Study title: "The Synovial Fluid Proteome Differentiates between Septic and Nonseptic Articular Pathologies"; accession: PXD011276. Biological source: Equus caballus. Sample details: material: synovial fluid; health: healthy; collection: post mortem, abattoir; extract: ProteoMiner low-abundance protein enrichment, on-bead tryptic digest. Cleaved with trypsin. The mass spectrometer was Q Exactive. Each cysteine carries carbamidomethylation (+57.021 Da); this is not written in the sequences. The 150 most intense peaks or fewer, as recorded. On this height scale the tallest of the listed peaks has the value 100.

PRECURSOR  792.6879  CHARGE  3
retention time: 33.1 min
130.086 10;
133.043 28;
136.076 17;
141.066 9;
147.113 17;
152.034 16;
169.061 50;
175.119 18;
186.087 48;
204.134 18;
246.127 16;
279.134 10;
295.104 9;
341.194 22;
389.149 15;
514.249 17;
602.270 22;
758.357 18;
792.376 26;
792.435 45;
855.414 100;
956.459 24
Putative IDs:
  GQSGSCIDVNECLTPGVCTHGK	90%
PTMs: only the fixed ones; Chemical formula: C94H154N30O36S3; Theoretical neutral mass: 2375.0304 Da; Share of listed intensity explained: 67%; From protein: Latent-transforming growth factor beta-binding protein 2 (LTBP2, A0A3Q2GXC3); Protein's organism: Equus caballus
Ions assigned: 855.414 y8 | 169.061 b2-NH3 | 186.087 b2 | 133.043 imm. C(cam) | 956.459 y9 | 341.194 y3 | 602.270 y5 | 204.134 y2 | 758.357 y7 | 147.113 y1 | 389.149 internal-CID | 130.086 y1-NH3